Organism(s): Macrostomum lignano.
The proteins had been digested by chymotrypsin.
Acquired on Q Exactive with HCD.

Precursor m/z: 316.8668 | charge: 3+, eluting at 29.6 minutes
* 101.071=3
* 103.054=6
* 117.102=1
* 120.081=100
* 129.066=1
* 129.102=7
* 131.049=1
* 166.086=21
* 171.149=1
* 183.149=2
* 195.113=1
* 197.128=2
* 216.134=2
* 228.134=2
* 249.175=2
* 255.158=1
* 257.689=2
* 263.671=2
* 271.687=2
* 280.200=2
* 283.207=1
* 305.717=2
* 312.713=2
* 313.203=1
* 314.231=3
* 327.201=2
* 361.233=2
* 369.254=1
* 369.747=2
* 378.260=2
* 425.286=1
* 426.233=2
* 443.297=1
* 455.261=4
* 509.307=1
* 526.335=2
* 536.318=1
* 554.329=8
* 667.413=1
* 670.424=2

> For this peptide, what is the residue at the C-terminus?
Phenylalanine (F).

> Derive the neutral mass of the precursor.
Subtract 1.00728 from the m/z and multiply the result by 3: 947.579 Da.

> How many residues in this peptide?
Residues: 8.

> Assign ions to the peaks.
166.086 y(1) +F, 216.134 b(2) +KS, 443.297 b(4) +KV, 271.687 b(5)++ +V, 670.424 b(6) +Q, 327.201 b(3)-NH3, 425.286 b(4)-H2O, 228.134 VQ internal, 101.071 imm(Q), 120.081 imm(F)

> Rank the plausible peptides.
KSKVVQLF (prob. 99%)

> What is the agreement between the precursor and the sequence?
The deviation from the calculated m/z of 316.8674 is -1.9 ppm.